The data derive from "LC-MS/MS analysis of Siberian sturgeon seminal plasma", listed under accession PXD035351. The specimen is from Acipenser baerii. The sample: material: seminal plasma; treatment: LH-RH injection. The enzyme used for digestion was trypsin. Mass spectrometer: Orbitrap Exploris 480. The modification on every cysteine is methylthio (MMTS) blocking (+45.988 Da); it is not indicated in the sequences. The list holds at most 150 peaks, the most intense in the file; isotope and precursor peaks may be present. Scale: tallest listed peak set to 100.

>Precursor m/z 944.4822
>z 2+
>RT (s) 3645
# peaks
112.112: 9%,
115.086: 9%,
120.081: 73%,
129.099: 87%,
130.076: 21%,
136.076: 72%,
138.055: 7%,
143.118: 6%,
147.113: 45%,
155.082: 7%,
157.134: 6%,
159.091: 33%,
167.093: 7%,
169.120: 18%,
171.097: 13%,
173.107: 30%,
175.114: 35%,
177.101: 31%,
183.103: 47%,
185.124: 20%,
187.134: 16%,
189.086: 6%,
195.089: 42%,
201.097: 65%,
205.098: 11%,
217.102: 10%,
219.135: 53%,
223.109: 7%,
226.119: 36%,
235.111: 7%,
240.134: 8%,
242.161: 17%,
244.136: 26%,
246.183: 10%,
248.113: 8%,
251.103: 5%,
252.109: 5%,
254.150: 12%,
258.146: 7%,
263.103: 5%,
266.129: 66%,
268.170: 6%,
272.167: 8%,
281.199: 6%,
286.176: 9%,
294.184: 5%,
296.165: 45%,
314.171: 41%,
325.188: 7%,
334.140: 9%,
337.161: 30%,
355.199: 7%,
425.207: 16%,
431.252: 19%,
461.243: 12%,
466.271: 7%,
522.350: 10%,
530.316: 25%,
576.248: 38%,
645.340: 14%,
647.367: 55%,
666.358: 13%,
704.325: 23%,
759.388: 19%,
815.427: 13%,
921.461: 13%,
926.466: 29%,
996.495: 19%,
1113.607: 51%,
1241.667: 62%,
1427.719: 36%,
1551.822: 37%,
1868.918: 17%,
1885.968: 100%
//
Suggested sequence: GHAAPILYAAWAEAGYVK 0.90
Modified residues: none
Elemental formula: C90H130N22O23
Calculated mass: 1886.9679 Da
Mass error: -9.6 ppm
Intensity explained: 21%
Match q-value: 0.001
From protein: Transketolase (Tktl2, A0AAD8CIL8)
Residues: 76-93
Order not fixed by the main ion series: G1-H2, P5-A12, E13-A14, G15-Y16
What each peak is: 136.076 Y immonium, 266.129 b3, 147.113 y1, 195.089 b2, 1551.822 y14, 159.091 W immonium, 337.161 b4, 666.358 y6, 246.183 y2, 240.134 internal AAP, 248.113 b3-18, 466.271 y4, 167.093 a2